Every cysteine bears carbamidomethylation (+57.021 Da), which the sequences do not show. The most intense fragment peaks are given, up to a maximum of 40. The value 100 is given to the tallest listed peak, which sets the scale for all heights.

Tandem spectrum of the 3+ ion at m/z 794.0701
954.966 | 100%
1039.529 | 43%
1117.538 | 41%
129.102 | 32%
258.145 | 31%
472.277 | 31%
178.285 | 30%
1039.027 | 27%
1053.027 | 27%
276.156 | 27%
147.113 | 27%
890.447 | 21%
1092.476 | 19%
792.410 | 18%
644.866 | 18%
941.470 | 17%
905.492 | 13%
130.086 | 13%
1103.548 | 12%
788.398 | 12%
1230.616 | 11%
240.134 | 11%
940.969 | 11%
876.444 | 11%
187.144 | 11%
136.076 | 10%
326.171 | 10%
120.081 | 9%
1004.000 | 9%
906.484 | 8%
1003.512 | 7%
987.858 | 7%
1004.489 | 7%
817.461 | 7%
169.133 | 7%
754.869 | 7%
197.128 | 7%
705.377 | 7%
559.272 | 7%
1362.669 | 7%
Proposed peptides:
- ARFEELCADLFRGTLEPVEK (good)
Modified residues: only the fixed ones; Chemical formula: C105H166N28O33S; Bonds covered: 6 of 19; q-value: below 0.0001
Peaks accounted for:
- b16^2, 954.966
- b19^2, 1117.538
- y1-H2O, 129.102
- y2-H2O, 258.145
- y4, 472.277
- b18^2, 1053.027
- y2, 276.156
- y1, 147.113
- b15^2, 890.447
- b9, 1092.476
- y11^2, 644.866
- y1-NH3, 130.086
- p-NH3^3, 788.398
- int EPV, 326.171
- immonium F, 120.081
- int PV-CO, 169.133
- b12^2, 754.869
- int PV, 197.128

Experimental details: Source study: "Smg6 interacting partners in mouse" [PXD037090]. Taxon: Mus musculus. Proteins were subjected to digestion with trypsin. Setup: LTQ Orbitrap Elite, HCD.